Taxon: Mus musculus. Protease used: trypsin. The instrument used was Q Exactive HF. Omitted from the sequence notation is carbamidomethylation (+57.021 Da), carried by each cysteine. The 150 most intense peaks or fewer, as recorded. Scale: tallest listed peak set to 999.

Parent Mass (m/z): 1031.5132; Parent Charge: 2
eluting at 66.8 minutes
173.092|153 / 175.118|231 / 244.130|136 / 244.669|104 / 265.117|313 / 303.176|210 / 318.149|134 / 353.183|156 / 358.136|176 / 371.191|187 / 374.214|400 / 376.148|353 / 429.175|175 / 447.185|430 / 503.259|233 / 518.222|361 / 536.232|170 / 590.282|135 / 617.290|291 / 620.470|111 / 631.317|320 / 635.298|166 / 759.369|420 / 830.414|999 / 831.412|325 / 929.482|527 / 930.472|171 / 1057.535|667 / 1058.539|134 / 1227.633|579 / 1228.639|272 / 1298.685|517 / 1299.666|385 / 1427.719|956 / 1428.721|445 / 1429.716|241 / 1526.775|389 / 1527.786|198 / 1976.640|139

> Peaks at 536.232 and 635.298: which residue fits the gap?
The gap is 99.066, which matches valine (V), residue mass 99.068.

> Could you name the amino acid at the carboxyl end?
Residue: arginine (R).

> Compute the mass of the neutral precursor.
First m/z − 1.00728, then × 2: 2061.012 Da.

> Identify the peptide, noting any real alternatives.
EYTAAVEAK[Acetyl]QVAQQEAQR
Confidence: 0.99
Next best: none

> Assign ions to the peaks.
mz,ion
173.092,internal TA
175.118,y1
244.130,internal TAA
265.117,a2
303.176,y2
353.183,internal EAK[Acetyl]-H2O
371.191,internal EAK[Acetyl]
374.214,y3
376.148,b3-H2O
447.185,b4-H2O
503.259,y4
518.222,b5-H2O
536.232,b5
617.290,b6-H2O
631.317,y5
635.298,b6
759.369,y6
830.414,y7
831.412,y7 iso1
929.482,y8
1057.535,y9
1058.539,y9 iso1
1227.633,y10
1228.639,y10 iso1
1298.685,y11
1427.719,y12
1428.721,y12 iso1
1429.716,y12 iso2
1526.775,y13
1527.786,y13 iso1

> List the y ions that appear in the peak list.
y1, y2, y3, y4, y5, y6, y7, y8, y9, y10, y11, y12 and y13.